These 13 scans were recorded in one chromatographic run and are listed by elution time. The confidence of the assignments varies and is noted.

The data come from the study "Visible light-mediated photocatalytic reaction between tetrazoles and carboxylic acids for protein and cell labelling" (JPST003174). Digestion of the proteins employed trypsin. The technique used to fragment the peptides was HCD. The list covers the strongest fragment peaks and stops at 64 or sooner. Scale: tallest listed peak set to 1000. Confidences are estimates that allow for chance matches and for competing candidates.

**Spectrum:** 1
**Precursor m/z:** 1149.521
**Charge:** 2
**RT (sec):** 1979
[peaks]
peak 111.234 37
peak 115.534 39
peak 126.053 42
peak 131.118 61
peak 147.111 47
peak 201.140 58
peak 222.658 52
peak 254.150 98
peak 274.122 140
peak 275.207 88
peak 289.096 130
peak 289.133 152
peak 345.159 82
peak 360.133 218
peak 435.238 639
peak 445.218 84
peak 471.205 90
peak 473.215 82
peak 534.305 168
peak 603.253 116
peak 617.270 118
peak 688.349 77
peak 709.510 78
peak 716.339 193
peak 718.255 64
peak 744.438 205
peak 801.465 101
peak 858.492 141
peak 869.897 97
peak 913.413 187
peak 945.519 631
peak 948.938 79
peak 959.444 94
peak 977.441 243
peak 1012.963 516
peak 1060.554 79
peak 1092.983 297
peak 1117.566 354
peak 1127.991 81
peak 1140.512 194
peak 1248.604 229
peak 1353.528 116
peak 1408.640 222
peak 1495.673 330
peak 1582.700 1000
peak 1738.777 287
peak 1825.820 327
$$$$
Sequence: IC(cam)AGASGVSSC(cam)MGDSGGPLVC(cam)KK
Assignment confidence: 0.99
Calculated mass: 2297.0272 Da
Measured neutral mass: 2297.027 Da
Cleavage: one end was not made by the enzyme
Assigned peaks: 147.111 -> y(1)+, 275.207 -> y(2)+, 435.238 -> y(3)+, 534.305 -> y(4)+, 744.438 -> y(6)+, 801.465 -> y(7)+, 858.492 -> y(8)+, 945.519 -> y(9)+, 1060.554 -> y(10)+, 1117.566 -> y(11)+, 1248.604 -> y(12)+, 1408.640 -> y(13)+, 1495.673 -> y(14)+, 1582.700 -> y(15)+, 1738.777 -> y(17)+, 869.897 -> y(17)++, 1825.820 -> y(18)+, 913.413 -> y(18)++, 948.938 -> y(19)++, 977.441 -> y(20)++, 1012.963 -> y(21)++, 1092.983 -> y(22)++, 274.122 -> b(2)+, 345.159 -> b(3)+, 473.215 -> b(5)+, 617.270 -> b(7)+, 716.339 -> b(8)+, 1353.528 -> b(14)+, 688.349 -> a(8)+, 1140.512 -> parent-H2O++, 289.096 -> internal C(cam)AG, 289.133 -> internal C(cam)K, 360.133 -> internal C(cam)AGA

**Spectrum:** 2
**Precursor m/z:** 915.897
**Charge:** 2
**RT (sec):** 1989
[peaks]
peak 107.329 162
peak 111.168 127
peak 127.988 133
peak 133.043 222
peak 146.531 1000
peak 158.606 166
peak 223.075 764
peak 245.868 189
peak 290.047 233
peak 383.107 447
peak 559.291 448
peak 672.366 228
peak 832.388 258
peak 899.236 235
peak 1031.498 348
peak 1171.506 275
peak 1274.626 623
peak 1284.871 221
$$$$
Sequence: IKDAMIC(cam)AGASGVSSC(cam)M(ox)G
Assignment confidence: 0.90
Calculated mass: 1829.7780 Da
Measured neutral mass: 1829.779 Da
Cleavage: one end was not made by the enzyme
Assigned peaks: 223.075 -> y(2)+, 383.107 -> y(3)+, 559.291 -> b(5)+, 672.366 -> b(6)+, 1031.498 -> b(10)+, 1274.626 -> b(13)+, 133.043 -> immonium C(cam)

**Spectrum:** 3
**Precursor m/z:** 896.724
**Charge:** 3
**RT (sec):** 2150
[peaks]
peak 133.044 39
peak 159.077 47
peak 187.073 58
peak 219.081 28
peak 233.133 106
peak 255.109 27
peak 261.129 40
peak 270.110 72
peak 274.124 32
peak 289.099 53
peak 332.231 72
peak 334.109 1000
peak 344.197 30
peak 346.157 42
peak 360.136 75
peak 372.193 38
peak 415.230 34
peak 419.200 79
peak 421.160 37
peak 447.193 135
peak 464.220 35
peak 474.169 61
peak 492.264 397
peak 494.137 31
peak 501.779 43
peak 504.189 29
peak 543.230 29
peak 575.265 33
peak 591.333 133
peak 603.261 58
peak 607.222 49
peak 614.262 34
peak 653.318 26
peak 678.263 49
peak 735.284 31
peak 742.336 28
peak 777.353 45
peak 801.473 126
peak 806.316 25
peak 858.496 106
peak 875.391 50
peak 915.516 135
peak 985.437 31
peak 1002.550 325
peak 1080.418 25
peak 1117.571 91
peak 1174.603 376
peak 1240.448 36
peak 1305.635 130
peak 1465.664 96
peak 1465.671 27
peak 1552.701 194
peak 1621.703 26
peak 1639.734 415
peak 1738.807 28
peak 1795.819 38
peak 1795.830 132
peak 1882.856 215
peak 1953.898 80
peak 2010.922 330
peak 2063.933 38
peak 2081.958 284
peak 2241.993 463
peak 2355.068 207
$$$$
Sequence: DAM(ox)IC(cam)AGASGVSSC(cam)MGDSGGPLVC(cam)K(cam)K
Assignment confidence: 0.70
Next best: DAM(ox)IC(cam)AGASGVSSC(cam)MGDSGGPLVC(cam)KK(cam), probability 0.05; something unlisted, probability 0.25
Same sequence; the site is what is uncertain.
Measured neutral mass: 2687.150 Da
Assigned peaks, assuming the first: 332.231 -> y(2)+, 492.264 -> y(3)+, 591.333 -> y(4)+, 801.473 -> y(6)+, 858.496 -> y(7)+, 915.516 -> y(8)+, 1002.550 -> y(9)+, 501.779 -> y(9)++, 1117.571 -> y(10)+, 1174.603 -> y(11)+, 1305.635 -> y(12)+, 653.318 -> y(12)++, 1465.664 -> y(13)+, 1552.701 -> y(14)+, 1639.734 -> y(15)+, 1738.807 -> y(16)+, 1795.819 -> y(17)+, 1882.856 -> y(18)+, 1953.898 -> y(19)+, 2010.922 -> y(20)+, 2081.958 -> y(21)+, 2241.993 -> y(22)+, 2355.068 -> y(23)+, 187.073 -> b(2)+, 334.109 -> b(3)+, 447.193 -> b(4)+, 607.222 -> b(5)+, 678.263 -> b(6)+, 735.284 -> b(7)+, 806.316 -> b(8)+, 344.197 -> y(5)-NH3++, 1621.703 -> y(15)-H2O+, 2063.933 -> y(21)-H2O+, 270.110 -> b(3)-CH4SO+, 543.230 -> b(5)-CH4SO+, 614.262 -> b(6)-CH4SO+, 159.077 -> a(2)+, 419.200 -> a(4)+, 875.391 -> parent-CH4SO+++, 219.081 -> internal AM(ox), 233.133 -> internal M(ox)I-CO, 261.129 -> internal M(ox)I, 274.124 -> internal IC(cam), 289.099 -> internal C(cam)AG, 346.157 -> internal C(cam)K(cam), 360.136 -> internal C(cam)AGA, 421.160 -> internal M(ox)IC(cam), 133.044 -> immonium C(cam)

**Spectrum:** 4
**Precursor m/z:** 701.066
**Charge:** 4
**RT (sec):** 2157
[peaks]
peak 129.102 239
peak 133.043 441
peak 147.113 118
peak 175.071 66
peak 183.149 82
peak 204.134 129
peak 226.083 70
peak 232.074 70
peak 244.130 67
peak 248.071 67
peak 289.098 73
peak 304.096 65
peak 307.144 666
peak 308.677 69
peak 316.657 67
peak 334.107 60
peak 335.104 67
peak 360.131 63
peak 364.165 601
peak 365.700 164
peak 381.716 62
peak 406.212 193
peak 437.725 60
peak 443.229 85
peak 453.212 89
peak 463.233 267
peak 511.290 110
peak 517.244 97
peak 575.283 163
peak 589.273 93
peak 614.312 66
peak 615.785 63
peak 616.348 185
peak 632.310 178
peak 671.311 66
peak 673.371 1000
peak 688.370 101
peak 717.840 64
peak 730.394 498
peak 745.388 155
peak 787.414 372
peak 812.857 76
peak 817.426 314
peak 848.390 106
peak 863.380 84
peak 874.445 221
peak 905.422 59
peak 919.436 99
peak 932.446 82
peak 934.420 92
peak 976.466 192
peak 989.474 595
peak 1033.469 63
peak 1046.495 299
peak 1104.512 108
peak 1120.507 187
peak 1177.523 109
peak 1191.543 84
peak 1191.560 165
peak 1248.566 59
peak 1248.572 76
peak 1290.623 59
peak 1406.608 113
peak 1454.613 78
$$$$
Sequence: (cam)-IKDAM(ox)IC(cam)AGASGVSSC(cam)MGDSGGPLVC(cam)K
Assignment confidence: 0.30
Next best: IK(cam)DAM(ox)IC(cam)AGASGVSSC(cam)MGDSGGPLVC(cam)K, probability 0.25; IKD(cam)AM(ox)IC(cam)AGASGVSSC(cam)MGDSGGPLVC(cam)K, probability 0.10; something unlisted, probability 0.35
Same sequence; the site is what is uncertain.
Measured neutral mass: 2800.235 Da
Assigned peaks, assuming the first: 147.113 -> y(1)+, 307.144 -> y(2)+, 406.212 -> y(3)+, 616.348 -> y(5)+, 308.677 -> y(5)++, 673.371 -> y(6)+, 730.394 -> y(7)+, 365.700 -> y(7)++, 817.426 -> y(8)+, 932.446 -> y(9)+, 989.474 -> y(10)+, 1120.507 -> y(11)+, 1454.613 -> y(14)+, 632.310 -> b(5)+, 316.657 -> b(5)++, 745.388 -> b(6)+, 905.422 -> b(7)+, 453.212 -> b(7)++, 976.466 -> b(8)+, 1033.469 -> b(9)+, 517.244 -> b(9)++, 1104.512 -> b(10)+, 1191.543 -> b(11)+, 1248.572 -> b(12)+, 717.840 -> b(14)++, 129.102 -> y(1)-H2O+, 615.785 -> b(12)-H2O++, 934.420 -> parent+++, 175.071 -> internal SS, 232.074 -> internal C(cam)A, 244.130 -> internal KD, 248.071 -> internal SC(cam), 289.098 -> internal C(cam)AG, 304.096 -> internal MGD, 334.107 -> internal DAM(ox), 335.104 -> internal SSC(cam), 360.131 -> internal C(cam)AGA, 133.043 -> immonium C(cam)

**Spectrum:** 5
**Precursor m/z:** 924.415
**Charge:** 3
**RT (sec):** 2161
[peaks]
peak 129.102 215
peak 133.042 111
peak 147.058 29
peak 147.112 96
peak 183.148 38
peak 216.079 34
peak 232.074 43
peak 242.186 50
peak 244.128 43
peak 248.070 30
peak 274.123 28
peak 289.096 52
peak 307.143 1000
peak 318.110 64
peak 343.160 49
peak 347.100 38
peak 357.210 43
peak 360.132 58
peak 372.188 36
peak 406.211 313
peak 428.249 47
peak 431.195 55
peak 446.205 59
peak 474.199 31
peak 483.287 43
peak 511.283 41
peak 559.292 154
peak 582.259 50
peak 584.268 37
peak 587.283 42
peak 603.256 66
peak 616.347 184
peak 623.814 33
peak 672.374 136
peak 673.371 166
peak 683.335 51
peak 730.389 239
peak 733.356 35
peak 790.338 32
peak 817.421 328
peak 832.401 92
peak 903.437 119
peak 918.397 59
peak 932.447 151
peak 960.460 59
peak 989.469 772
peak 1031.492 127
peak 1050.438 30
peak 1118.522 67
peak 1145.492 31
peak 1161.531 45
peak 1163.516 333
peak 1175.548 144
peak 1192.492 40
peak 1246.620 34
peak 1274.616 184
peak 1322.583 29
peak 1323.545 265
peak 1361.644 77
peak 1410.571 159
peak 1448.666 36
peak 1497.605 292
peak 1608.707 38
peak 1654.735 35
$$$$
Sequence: TMLC(cam)AGDARGQKDSC(cam)QGDSGGPLVC(cam)K via the M+3 peak
Assignment confidence: 0.90
Calculated mass: 2767.2146 Da
Measured neutral mass: 2770.223 Da (M+3 peak)
Assigned peaks: 147.112 -> y(1)+, 307.143 -> y(2)+, 406.211 -> y(3)+, 616.347 -> y(5)+, 673.371 -> y(6)+, 730.389 -> y(7)+, 817.421 -> y(8)+, 932.447 -> y(9)+, 989.469 -> y(10)+, 129.102 -> y(1)-H2O+, 232.074 -> internal C(cam)A, 244.128 -> internal KD, 248.070 -> internal SC(cam), 274.123 -> internal LC(cam), 289.096 -> internal C(cam)Q, 372.188 -> internal QKD, 133.042 -> immonium C(cam)

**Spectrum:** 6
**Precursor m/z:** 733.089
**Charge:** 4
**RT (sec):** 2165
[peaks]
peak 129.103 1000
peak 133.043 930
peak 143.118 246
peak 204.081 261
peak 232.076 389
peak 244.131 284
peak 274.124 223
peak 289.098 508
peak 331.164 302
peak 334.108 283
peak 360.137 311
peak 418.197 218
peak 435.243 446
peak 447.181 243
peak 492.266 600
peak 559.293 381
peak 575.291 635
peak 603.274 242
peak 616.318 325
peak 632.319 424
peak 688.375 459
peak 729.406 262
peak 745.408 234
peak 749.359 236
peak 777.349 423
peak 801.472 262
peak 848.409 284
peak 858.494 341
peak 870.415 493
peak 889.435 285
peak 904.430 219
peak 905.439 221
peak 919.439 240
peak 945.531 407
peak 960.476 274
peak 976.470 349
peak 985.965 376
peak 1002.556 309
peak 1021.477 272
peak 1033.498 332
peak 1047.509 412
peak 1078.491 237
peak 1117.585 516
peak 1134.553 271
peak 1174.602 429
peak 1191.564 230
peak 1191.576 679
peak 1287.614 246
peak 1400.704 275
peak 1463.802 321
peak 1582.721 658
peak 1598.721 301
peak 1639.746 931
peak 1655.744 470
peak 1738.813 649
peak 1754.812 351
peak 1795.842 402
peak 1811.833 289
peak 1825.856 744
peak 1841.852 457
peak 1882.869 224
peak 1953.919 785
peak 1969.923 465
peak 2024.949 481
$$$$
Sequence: no confident match
Measured neutral mass: 2928.327 Da

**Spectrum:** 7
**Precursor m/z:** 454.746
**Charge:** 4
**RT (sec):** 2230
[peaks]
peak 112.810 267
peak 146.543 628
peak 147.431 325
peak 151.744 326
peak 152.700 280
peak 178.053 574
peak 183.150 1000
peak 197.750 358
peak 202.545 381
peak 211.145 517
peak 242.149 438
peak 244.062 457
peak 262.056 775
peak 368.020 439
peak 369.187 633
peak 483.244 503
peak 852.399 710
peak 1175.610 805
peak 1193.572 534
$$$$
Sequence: LQQASLPLLSNTN(deam)C(cam)KK
Assignment confidence: 0.40
Next best: LQQASLPLLSN(deam)TNC(cam)KK, probability 0.40; something unlisted, probability 0.20
Same sequence; the site is what is uncertain.
Measured neutral mass: 1814.955 Da
Assigned peaks, assuming the first: 852.399 -> y(7)+, 483.244 -> y(8)++, 1175.610 -> y(10)+, 242.149 -> b(2)+

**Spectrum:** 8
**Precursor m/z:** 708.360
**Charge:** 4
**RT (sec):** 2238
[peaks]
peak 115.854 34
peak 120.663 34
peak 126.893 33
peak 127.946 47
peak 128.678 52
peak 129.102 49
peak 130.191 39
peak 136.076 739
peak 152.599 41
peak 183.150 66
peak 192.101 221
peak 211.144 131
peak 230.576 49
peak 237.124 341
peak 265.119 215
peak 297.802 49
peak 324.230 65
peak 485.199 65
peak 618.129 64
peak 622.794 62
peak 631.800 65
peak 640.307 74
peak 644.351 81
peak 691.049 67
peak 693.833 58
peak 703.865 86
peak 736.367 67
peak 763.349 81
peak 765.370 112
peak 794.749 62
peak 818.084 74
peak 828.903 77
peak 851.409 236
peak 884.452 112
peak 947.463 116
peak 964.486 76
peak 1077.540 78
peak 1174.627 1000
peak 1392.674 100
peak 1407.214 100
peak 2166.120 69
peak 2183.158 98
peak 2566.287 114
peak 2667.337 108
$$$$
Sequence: YTN(-nh3)ANTPDRLQQASLPLLSNTNC(cam)KK
Assignment confidence: 0.20
Next best: YTNAN(-nh3)TPDRLQQASLPLLSNTNC(cam)KK, probability 0.20; something unlisted, probability 0.60
Same sequence; the site is what is uncertain.
Measured neutral mass: 2829.411 Da
Assigned peaks, assuming the first: 851.409 -> y(7)+, 964.486 -> y(8)+, 1174.627 -> y(10)+, 644.351 -> y(11)++, 2183.158 -> y(19)+, 2566.287 -> y(23)+, 2667.337 -> y(24)+, 265.119 -> b(2)+, 828.903 -> b(15)++, 129.102 -> y(1)-H2O+, 947.463 -> y(8)-NH3+, 2166.120 -> y(19)-NH3+, 763.349 -> b(14)-H2O++, 237.124 -> a(2)+, 703.865 -> parent-H2O++++, 183.150 -> internal LP-CO, 211.144 -> internal LP, 324.230 -> internal LPL, 136.076 -> immonium Y

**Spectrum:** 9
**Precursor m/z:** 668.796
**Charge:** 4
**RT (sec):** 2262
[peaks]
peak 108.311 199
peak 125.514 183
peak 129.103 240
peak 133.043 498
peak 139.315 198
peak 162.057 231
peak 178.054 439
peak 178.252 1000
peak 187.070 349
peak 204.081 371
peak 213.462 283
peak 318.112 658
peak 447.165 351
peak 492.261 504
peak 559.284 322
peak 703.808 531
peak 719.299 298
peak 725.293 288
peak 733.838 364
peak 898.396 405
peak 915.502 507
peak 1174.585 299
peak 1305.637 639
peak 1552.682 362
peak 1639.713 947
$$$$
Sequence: DAMIC(cam)AGASGVSSC(cam)MGDSGGPLVC(cam)K(cam)K
Assignment confidence: 0.40
Next best: something unlisted, probability 0.60
Measured neutral mass: 2671.155 Da
Assigned peaks: 492.261 -> y(3)+, 915.502 -> y(8)+, 559.284 -> y(10)++, 1174.585 -> y(11)+, 1305.637 -> y(12)+, 1552.682 -> y(14)+, 1639.713 -> y(15)+, 898.396 -> y(17)++, 187.070 -> b(2)+, 318.112 -> b(3)+, 129.103 -> y(1)-H2O+, 133.043 -> immonium C(cam)

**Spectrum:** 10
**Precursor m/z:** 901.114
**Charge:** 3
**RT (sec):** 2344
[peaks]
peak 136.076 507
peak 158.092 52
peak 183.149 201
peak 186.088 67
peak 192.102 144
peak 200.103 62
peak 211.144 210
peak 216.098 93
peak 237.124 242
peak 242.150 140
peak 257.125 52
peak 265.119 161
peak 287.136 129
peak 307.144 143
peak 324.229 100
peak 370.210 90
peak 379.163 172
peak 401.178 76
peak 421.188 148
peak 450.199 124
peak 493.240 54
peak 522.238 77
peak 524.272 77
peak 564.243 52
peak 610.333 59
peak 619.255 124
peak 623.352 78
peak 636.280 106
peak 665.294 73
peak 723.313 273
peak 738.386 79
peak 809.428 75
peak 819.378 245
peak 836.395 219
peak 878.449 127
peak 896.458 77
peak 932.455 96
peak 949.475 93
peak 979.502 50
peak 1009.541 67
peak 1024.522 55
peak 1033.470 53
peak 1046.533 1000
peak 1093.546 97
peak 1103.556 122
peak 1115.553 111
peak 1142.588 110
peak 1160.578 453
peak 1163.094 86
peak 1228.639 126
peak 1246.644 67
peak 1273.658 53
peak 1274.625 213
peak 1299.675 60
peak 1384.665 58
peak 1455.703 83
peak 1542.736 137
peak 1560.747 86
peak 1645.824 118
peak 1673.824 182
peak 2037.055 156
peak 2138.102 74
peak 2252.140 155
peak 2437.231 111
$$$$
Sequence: YTNANTPDRLQQAS(-h2o)LPLLSNTNC(cam)K
Assignment confidence: 0.60
Next best: something unlisted, probability 0.40
Measured neutral mass: 2700.320 Da
Assigned peaks: 307.144 -> y(2)+, 421.188 -> y(3)+, 522.238 -> y(4)+, 636.280 -> y(5)+, 723.313 -> y(6)+, 836.395 -> y(7)+, 949.475 -> y(8)+, 1046.533 -> y(9)+, 1228.639 -> y(11)+, 1299.675 -> y(12)+, 2037.055 -> y(18)+, 2138.102 -> y(19)+, 2252.140 -> y(20)+, 2437.231 -> y(22)+, 265.119 -> b(2)+, 379.163 -> b(3)+, 450.199 -> b(4)+, 564.243 -> b(5)+, 665.294 -> b(6)+, 1033.470 -> b(9)+, 1274.625 -> b(11)+, 1542.736 -> b(14)+, 619.255 -> y(5)-NH3+, 932.455 -> y(8)-NH3+, 1142.588 -> y(10)-NH3+, 1384.665 -> b(12)-H2O+, 1455.703 -> b(13)-H2O+, 237.124 -> a(2)+, 158.092 -> internal NA-CO, 183.149 -> internal LP-CO, 186.088 -> internal NA, 200.103 -> internal QA, 211.144 -> internal LP, 216.098 -> internal TN, 242.150 -> internal LQ, 257.125 -> internal QQ, 287.136 -> internal TNA, 324.229 -> internal LPL, 370.210 -> internal LQQ, 401.178 -> internal TNAN, 610.333 -> internal PDRLQ, 738.386 -> internal PDRLQQ, 136.076 -> immonium Y

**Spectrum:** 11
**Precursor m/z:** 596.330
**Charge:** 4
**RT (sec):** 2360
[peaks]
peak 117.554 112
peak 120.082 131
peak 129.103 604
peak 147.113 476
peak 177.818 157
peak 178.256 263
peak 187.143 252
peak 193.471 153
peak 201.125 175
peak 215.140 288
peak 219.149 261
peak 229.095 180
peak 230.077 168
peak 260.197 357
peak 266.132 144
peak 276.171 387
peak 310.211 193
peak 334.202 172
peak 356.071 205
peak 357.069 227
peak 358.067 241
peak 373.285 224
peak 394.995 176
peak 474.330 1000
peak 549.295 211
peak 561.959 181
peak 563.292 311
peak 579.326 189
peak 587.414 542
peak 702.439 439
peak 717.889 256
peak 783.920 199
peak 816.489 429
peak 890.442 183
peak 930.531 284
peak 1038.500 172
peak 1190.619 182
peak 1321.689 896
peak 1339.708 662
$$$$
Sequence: (cam)-VFKNSKYNSLTINNDITLLK
Assignment confidence: 0.55
Next best: VFKNSK(cam)YNSLTINNDITLLK, probability 0.10; VFK(cam)NSKYNSLTINNDITLLK, probability 0.10; something unlisted, probability 0.25
Same sequence; the site is what is uncertain.
Measured neutral mass: 2381.291 Da
Assigned peaks, assuming the first: 147.113 -> y(1)+, 260.197 -> y(2)+, 373.285 -> y(3)+, 187.143 -> y(3)++, 474.330 -> y(4)+, 587.414 -> y(5)+, 702.439 -> y(6)+, 816.489 -> y(7)+, 930.531 -> y(8)+, 563.292 -> b(9)++, 1339.708 -> b(11)+, 783.920 -> b(13)++, 1321.689 -> b(11)-H2O+, 717.889 -> b(12)-H2O++, 129.103 -> a(1)+, 276.171 -> a(2)+, 201.125 -> internal SL, 215.140 -> internal LT, 229.095 -> internal NN, 230.077 -> internal ND, 120.082 -> immonium F

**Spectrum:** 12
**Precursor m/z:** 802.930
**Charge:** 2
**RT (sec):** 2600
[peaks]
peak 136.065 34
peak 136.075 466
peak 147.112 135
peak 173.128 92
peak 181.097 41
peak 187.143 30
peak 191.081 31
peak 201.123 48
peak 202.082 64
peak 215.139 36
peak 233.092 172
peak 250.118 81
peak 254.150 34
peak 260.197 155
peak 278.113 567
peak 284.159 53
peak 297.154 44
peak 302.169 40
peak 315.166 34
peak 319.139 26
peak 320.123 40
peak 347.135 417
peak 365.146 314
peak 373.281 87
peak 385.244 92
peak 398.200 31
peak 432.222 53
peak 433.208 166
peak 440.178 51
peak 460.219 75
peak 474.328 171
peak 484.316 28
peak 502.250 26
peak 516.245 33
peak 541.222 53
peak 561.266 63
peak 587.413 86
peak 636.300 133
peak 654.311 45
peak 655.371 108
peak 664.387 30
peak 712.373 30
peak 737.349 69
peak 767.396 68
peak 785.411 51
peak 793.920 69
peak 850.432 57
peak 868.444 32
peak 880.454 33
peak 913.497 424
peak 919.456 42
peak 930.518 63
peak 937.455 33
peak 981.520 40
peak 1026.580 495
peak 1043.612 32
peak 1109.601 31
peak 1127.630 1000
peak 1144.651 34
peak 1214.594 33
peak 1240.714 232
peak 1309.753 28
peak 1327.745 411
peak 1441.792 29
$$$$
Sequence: no peptide assigned
Measured neutral mass: 1603.845 Da

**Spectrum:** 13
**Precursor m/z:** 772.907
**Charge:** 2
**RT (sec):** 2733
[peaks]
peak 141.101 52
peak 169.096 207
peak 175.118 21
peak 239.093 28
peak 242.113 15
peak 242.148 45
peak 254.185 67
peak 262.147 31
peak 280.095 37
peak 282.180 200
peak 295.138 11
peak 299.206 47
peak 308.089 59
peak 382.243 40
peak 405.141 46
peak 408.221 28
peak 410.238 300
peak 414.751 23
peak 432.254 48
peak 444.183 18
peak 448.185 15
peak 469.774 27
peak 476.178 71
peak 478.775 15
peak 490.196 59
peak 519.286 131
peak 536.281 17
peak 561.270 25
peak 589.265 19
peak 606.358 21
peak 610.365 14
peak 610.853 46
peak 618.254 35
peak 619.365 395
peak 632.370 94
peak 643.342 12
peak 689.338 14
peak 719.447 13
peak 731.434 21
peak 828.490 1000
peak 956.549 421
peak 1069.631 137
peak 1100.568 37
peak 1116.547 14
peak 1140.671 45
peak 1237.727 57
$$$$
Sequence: C(triox)GVPAIQPVLSGLSR
Assignment confidence: 0.85
Next best: something unlisted, probability 0.15
Calculated mass: 1543.8028 Da
Measured neutral mass: 1543.799 Da
Assigned peaks: 175.118 -> y(1)+, 262.147 -> y(2)+, 432.254 -> y(4)+, 519.286 -> y(5)+, 632.370 -> y(6)+, 731.434 -> y(7)+, 828.490 -> y(8)+, 414.751 -> y(8)++, 956.549 -> y(9)+, 478.775 -> y(9)++, 1069.631 -> y(10)+, 1140.671 -> y(11)+, 1237.727 -> y(12)+, 619.365 -> y(12)++, 308.089 -> b(3)+, 405.141 -> b(4)+, 476.178 -> b(5)+, 589.265 -> b(6)+, 469.774 -> y(9)-H2O++, 610.365 -> y(12)-H2O++, 610.853 -> y(12)-NH3++, 280.095 -> a(3)+, 448.185 -> a(5)+, 561.270 -> a(6)+, 141.101 -> internal PA-CO, 169.096 -> internal PA, 242.148 -> internal IQ, 282.180 -> internal PAI, 410.238 -> internal PAIQ, 606.358 -> internal PAIQPV